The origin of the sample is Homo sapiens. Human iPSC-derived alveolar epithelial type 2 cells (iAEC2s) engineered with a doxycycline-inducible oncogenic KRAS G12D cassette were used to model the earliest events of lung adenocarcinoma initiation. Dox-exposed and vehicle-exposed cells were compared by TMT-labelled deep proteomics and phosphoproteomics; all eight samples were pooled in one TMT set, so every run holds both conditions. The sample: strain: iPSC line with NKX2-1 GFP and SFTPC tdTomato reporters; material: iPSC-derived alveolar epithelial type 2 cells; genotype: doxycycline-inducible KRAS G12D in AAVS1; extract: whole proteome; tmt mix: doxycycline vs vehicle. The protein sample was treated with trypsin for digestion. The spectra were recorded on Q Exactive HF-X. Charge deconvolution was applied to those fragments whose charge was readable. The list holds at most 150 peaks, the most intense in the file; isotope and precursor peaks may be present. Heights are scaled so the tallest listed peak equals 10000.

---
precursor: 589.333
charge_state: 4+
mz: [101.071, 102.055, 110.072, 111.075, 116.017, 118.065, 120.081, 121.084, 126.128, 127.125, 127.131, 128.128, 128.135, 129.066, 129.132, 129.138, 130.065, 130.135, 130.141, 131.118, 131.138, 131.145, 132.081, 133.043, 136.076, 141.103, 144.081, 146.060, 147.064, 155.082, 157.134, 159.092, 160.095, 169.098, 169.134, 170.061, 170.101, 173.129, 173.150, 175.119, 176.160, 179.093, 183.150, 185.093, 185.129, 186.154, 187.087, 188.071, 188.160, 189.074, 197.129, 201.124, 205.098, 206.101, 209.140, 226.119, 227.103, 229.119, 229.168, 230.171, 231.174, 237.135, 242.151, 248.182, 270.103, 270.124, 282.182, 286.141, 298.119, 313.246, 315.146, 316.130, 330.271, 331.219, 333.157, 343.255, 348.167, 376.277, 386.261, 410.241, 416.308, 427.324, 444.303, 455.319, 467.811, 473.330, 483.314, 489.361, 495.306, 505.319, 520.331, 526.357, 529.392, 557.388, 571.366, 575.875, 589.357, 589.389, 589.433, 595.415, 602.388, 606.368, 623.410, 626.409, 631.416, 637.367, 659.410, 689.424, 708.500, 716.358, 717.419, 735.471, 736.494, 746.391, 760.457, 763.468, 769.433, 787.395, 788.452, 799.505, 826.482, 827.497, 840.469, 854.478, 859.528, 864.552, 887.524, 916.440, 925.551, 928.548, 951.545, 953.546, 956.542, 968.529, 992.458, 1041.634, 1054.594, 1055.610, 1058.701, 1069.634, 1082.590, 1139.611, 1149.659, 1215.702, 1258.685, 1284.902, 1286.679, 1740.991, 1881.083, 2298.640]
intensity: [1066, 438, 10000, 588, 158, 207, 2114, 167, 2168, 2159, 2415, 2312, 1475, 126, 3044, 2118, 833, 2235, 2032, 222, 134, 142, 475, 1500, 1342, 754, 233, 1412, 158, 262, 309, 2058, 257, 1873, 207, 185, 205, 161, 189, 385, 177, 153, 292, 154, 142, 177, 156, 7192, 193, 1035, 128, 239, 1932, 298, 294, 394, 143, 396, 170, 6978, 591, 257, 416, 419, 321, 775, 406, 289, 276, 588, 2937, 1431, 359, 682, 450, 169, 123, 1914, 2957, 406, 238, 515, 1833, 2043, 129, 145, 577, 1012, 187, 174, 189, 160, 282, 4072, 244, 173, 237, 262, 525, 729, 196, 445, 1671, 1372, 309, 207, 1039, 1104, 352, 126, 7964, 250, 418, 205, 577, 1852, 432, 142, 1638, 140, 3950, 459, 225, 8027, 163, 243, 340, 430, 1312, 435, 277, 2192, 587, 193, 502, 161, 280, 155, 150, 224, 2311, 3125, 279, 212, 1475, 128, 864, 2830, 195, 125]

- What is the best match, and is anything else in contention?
  (+229.16)-TIIC(+57.02)HVEGFPK(+229.16)PAIQW, 0.99

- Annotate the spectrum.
  101.071 -> Q immonium, 102.055 -> E immonium, 110.072 -> H immonium, 111.075 -> H immonium isotope, 120.081 -> F immonium, 121.084 -> F immonium isotope, 126.128 -> tag reporter, 127.125 -> tag reporter, 127.131 -> tag reporter, 128.128 -> tag reporter, 128.135 -> tag reporter, 129.132 -> tag reporter, 129.138 -> tag reporter, 130.135 -> tag reporter, 130.141 -> tag reporter, 131.138 -> tag reporter, 131.145 -> tag reporter, 133.043 -> C(cam) immonium, 141.103 -> PA-CO internal, 157.134 -> AI-CO internal, 159.092 -> W immonium, 160.095 -> W immonium isotope, 169.098 -> PA internal, 170.101 -> PA internal isotope, 185.129 -> AI internal, 187.087 -> y1-H2O+, 201.124 -> VE-CO internal, 205.098 -> y1+, 206.101 -> y1+ isotope, 209.140 -> HV-CO internal, 229.119 -> VE internal, 230.171 -> intact tag, 231.174 -> intact tag isotope, 237.135 -> HV internal, 242.151 -> IQ internal, 282.182 -> PAI internal, 286.141 -> VEG internal, 315.146 -> y2-H2O+, 316.130 -> y2-NH3+, 331.219 -> b1+, 333.157 -> y2+, 410.241 -> PAIQ internal, 416.308 -> a2+, 427.324 -> PK(+229.16)-CO internal, 444.303 -> b2+, 455.319 -> PK(+229.16) internal, 526.357 -> K(+229.16)PA internal, 529.392 -> a3+, 557.388 -> b3+, 602.388 -> FPK(+229.16) internal, 623.410 -> PK(+229.16)PA internal, 659.410 -> GFPK(+229.16) internal, 689.424 -> a4+, 717.419 -> b4+, 736.494 -> PK(+229.16)PAI internal, 826.482 -> a5+, 854.478 -> b5+, 864.552 -> PK(+229.16)PAIQ internal, 925.551 -> a6+, 953.546 -> b6+, 1054.594 -> a7+, 1082.590 -> b7+, 1139.611 -> b8+, 1215.702 -> y8+, 1258.685 -> a9+, 1286.679 -> b9+, 1740.991 -> b11+